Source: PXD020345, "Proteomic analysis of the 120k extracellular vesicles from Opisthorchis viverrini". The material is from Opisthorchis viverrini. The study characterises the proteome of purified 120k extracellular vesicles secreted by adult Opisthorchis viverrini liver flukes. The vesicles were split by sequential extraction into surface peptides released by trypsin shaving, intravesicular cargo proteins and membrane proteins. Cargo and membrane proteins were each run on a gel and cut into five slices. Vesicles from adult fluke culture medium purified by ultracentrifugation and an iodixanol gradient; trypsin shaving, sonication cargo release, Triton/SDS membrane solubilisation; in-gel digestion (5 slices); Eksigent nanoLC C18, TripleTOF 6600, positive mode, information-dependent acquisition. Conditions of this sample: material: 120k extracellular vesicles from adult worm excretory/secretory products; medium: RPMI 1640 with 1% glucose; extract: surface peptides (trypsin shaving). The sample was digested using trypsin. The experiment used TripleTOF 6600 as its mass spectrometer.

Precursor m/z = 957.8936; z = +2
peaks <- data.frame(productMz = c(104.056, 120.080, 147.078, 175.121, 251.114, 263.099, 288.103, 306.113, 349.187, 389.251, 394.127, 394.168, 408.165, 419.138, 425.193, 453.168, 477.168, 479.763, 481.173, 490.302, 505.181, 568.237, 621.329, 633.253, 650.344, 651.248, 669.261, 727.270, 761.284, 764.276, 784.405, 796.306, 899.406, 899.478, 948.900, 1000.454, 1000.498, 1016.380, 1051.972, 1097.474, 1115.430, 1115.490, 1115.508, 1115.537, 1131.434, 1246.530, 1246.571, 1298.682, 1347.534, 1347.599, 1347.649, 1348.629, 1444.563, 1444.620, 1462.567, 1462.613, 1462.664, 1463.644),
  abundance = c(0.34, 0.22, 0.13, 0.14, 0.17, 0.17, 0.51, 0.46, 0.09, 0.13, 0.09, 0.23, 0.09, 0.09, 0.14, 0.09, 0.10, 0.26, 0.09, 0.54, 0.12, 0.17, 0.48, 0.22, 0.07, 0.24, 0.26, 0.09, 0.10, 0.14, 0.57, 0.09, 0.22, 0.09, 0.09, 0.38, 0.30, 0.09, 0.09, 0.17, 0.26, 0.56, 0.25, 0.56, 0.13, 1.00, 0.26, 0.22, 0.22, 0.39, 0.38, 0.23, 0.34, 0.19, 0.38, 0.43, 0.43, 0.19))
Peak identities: 175.12 [y_1 +R], 389.25 [y_3 +LT], 490.30 [y_4 +T], 621.33 [y_5 +M], 784.41 [y_6 +Y], 1115.51 [y_9 +DTD], 1246.53 [y_10 +M], 1347.60 [y_11 +T], 1462.61 [y_12 +D], 306.11 [b_3 +SSM], 669.26 [b_6 +FDT], 1016.38 [b_9 +MDT], 1097.47 [y_9-H2O], 1444.62 [y_12-H2O], 288.10 [b_3-H2O], 651.25 [b_6-H2O], 147.08 [a_2], 948.90 [prec-H2O++], 120.08 [Imm-F]
Assignment: SSMFDTMDTDYMTLTR (0.99)
Modifications: none | Formula: C79H123N19O30S3 | Theoretical neutral mass: 1913.7845 Da | Error: -6.2 ppm | Backbone bonds with an ion: 11 of 15 | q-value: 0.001